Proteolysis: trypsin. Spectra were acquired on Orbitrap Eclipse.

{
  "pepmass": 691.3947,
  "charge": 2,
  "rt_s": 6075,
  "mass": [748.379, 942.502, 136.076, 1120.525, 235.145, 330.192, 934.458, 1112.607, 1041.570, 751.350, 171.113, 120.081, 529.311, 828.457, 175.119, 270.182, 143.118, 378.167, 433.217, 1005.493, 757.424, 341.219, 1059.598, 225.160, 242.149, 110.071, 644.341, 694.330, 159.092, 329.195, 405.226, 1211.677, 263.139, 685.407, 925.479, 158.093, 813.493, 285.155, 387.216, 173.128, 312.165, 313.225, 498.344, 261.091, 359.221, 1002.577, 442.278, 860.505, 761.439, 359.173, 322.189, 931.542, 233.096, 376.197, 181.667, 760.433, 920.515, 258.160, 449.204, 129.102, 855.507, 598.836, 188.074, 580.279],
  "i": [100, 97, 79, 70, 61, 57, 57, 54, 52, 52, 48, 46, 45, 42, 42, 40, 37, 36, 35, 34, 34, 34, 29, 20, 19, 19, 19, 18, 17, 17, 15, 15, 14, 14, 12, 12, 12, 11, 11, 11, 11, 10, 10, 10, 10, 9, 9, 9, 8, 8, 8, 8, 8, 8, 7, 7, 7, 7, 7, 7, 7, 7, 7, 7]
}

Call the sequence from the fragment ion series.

A neutral mass of 1380.775 Da follows from the precursor at m/z 691.3947 with charge 2+.

The y ladder begins at 19.018 (water plus a proton) and is read from the C-terminus:
y1 175.119: +156.101 = R
y3 329.195: +154.076 = a gap consistent with G + P
y4 442.278: +113.083 = L/I
y5 529.311: +87.033 = S
y6 644.341: +115.030 = D
y7 757.424: +113.083 = L/I
y8 828.457: +71.033 = A
y9 942.502: +114.045 = N
y10 1041.570: +99.068 = V
y11 1112.607: +71.037 = A
y12 1211.677: +99.070 = V
Last y ion to MH+: 170.11 = a gap consistent with A + V, or G + L/I

From the N-terminus, the b series, with one proton (1.007) as its origin:
b2 171.113: +170.106 = a gap consistent with A + V, or G + L/I
b3 270.182: +99.069 = V
b4 341.219: +71.037 = A

Sequence with mass gaps: <170.106>VAVNALDSL<154.076>R. Leu and Ile weigh the same, so both are written L.

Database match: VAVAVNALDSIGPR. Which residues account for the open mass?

170.106: VA, 170.106 by calculation
154.076: GP, 154.074 by calculation
Calculated mass 1380.773 Da; observed 1380.775 Da.

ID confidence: almost certain, 99%
Identified fragments: 143.118: a2 | 158.093: y1-NH3 | 171.113: b2 | 175.119: y1 | 242.149: internal AVA | 270.182: b3 | 285.155: internal AVN | 312.165: y3-NH3 | 313.225: a4 | 329.195: y3 | 341.219: b4 | 442.278: y4 | 529.311: y5 | 644.341: y6 | 757.424: y7 | 828.457: y8 | 925.479: y9-NH3 | 942.502: y9 | 1041.570: y10 | 1112.607: y11 | 1211.677: y12
Looks chimeric with: YVDAWGGMIQSR (2+, m/z 691.83): 263.139: b2 | 378.167: b3 | 449.204: b4 | 748.379: y7 | 934.458: y8 | 1005.493: y9 | 1120.525: y10